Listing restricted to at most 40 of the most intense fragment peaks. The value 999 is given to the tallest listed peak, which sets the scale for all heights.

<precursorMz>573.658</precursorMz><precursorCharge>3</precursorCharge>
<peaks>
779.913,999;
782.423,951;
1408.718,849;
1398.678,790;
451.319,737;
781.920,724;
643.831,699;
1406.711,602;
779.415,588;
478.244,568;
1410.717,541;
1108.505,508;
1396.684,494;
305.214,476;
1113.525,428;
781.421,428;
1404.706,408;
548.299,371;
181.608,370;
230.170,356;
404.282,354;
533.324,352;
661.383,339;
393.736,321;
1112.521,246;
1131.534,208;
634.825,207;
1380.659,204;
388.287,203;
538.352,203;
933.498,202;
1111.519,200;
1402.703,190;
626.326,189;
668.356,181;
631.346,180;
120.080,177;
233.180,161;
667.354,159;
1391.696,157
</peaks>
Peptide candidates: unknown

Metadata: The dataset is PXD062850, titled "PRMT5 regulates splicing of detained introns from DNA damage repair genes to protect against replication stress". organism=Homo sapiens. Experimental condition: material: Merkel cell carcinoma cells. enzyme=trypsin. Mass spectrometer Orbitrap Eclipse, fragmentation HCD.